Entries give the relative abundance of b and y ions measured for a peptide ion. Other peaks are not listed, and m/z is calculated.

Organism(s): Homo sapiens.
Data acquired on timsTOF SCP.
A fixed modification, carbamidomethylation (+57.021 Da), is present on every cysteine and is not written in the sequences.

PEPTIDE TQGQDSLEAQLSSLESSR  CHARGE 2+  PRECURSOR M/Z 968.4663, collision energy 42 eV
478.226,100 (y4); 530.221,76 (b5); 591.310,89 (y5); 678.342,66 (y6)
765.374,67 (y7); 859.379,68 (b8); 878.458,74 (y8); 930.416,68 (b9)
1058.475,47 (b10); 1077.553,28 (y10); 1171.559,53 (b11)

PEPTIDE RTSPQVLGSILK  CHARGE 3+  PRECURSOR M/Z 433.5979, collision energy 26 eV
258.156,84 (b2); 345.188,54 (b3); 373.281,45 (y3); 442.241,35 (b4)
517.334,60 (y5); 570.299,100 (b5); 630.419,74 (y6); 669.368,51 (b6)
729.487,65 (y7)

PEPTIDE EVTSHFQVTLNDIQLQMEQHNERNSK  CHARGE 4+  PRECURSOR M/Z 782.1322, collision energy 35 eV
464.730,80 (b8 2+); 504.289,40 (y4); 506.750,100 (y8 2+); 515.254,57 (b9 2+)
554.257,37 (b5); 628.817,13 (b11 2+); 636.791,81 (y10 2+); 686.331,46 (b12 2+)
700.820,65 (y11 2+); 701.325,66 (b6); 747.374,57 (y6); 757.362,81 (y12 2+)
821.392,54 (y13 2+); 829.384,89 (b7); 863.444,54 (b15 2+); 877.934,67 (y14 2+)
884.433,75 (y7); 928.452,19 (b8); 935.447,52 (y15 2+); 992.469,71 (y16 2+)
992.993,25 (b17 2+); 1012.492,21 (y8); 1029.500,15 (b9); 1099.535,48 (y18 2+)
1142.584,40 (b10); 1213.098,71 (y20 2+)

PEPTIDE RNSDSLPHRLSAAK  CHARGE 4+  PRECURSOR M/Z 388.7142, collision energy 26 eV
218.150,30 (y2); 271.151,30 (b2); 289.187,38 (y3); 337.167,12 (b6 2+)
358.183,32 (b3); 376.219,25 (y4); 391.735,54 (y7 2+); 440.262,100 (y8 2+)
473.210,100 (b4); 540.320,22 (y10 2+); 560.242,60 (b5); 632.331,55 (b11 2+)
645.404,33 (y6); 673.326,15 (b6); 770.379,40 (b7); 782.463,35 (y7)
879.516,40 (y8)

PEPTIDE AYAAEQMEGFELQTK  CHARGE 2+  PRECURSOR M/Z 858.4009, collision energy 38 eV
235.108,81 (b2); 377.182,94 (b4); 506.225,100 (b5); 618.346,53 (y5)
634.283,76 (b6); 822.436,51 (y7); 894.366,57 (b8); 951.388,86 (b9)
951.478,31 (y8)

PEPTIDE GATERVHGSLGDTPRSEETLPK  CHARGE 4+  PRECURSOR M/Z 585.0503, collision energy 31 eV
244.166,49 (y2); 357.250,44 (y3); 376.196,47 (b7 2+); 404.707,77 (b8 2+)
448.223,56 (b9 2+); 504.765,45 (b10 2+); 515.257,27 (b5); 579.312,36 (y10 2+)
614.326,100 (b6); 641.313,72 (b13 2+); 665.336,33 (y12 2+); 716.383,46 (y6)
751.385,20 (b7); 793.905,29 (y15 2+); 990.972,32 (b19 2+)